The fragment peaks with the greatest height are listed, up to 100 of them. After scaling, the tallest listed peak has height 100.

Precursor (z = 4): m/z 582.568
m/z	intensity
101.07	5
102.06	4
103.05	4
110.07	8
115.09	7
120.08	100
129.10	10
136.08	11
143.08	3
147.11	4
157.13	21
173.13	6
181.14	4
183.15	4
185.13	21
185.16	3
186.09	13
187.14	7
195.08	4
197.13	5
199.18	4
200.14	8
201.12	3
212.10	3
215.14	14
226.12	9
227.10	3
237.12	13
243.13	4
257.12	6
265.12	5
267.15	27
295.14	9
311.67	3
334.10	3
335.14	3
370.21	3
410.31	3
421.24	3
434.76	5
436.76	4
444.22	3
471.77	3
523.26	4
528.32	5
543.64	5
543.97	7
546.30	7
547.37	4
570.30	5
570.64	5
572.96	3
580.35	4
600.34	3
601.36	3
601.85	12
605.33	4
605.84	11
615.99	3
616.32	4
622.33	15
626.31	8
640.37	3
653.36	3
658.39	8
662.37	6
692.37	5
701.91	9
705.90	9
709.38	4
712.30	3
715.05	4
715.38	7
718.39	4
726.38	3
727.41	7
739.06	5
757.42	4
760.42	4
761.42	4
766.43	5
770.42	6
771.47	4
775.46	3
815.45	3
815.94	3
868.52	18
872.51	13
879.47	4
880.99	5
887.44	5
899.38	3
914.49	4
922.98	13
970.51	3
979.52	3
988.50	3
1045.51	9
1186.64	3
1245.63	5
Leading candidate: LAANISGDKLVSLGTC(cam)FGKFTK
Match probability: 99%
Modifications: carbamidomethylation on C16
Formula: C104H171N27O31S
Calculated monoisotopic mass: 2326.2355 Da
Share of listed intensity explained: 34%
Cleavages seen: 11 of 21
Measured neutral mass: 2326.243 Da
Peak identities:
120.08 imm. F
129.10 y1-H2O
147.11 y1
157.13 a2
185.13 b2
257.12 int AAN
370.21 b4
444.22 y7²⁺
523.26 y9²⁺
580.35 y5
653.36 y18³⁺
715.05 y20³⁺
715.38 y20³⁺ 13C
727.41 y6
879.47 y16²⁺
887.44 y7
922.98 y17²⁺
970.51 y18-H2O²⁺
979.52 y18²⁺
988.50 y8
1045.51 y9
1245.63 y11

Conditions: The sample originates from Homo sapiens. Conditions of this sample: extract: whole proteome; method: triplex SILAC (light/medium/heavy), basic reversed-phase fractionation, Q Exactive; silac mix: light lenalidomide 1 uM, medium lenalidomide 10 uM, heavy DMSO; fraction: 04. Protein digestion was performed with trypsin. The peptide ions were fragmented by HCD.